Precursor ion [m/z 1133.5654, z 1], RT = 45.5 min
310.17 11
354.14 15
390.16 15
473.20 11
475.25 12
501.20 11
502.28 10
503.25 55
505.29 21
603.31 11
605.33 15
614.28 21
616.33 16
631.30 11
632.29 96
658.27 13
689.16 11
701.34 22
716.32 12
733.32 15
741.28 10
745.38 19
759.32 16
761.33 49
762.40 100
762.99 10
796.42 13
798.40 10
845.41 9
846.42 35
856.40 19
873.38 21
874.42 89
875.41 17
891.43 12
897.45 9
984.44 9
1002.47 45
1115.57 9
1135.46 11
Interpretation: LEEPYEIQL
Estimated confidence: 0.99
Modifications: none | Chemical formula: C52H80N10O18 | Calculated mass: 1132.5652 Da | Error: -6.2 ppm | Explained intensity: 68% | Cleavages seen: 6 of 8 | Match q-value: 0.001 | From protein: Death-associated protein kinase 1 (DAPK1, P53355) | Position in protein: 842-850 | Species: Homo sapiens | Precursor neutral mass: 1132.558 Da
Annotated peaks:
- y4, 502.28
- y6, 762.40
- y7, 891.43
- b5, 632.29
- b6, 761.33
- b7, 874.42
- b8, 1002.47
- y6-NH3, 745.38
- b5-H2O, 614.28
- b7-H2O, 856.40
- b8-H2O, 984.44
- a6, 733.32
- a7, 846.42
- p-H2O, 1115.57
- internal EPY, 390.16
- internal PYEI, 503.25
- internal PYEIQ, 631.30
- b7 isotope, 875.41

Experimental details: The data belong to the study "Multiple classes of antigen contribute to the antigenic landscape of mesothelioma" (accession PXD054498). In terms of species, the sample is from Homo sapiens. Sample details: material: pleural effusion cells; clinical group: epithelioid malignant pleural mesothelioma; extract: HLA class I peptides (W6/32 immunoprecipitation). Take into account that no protease digestion was applied to these peptides. Which instrument? Bruker Daltonics timsTOF series.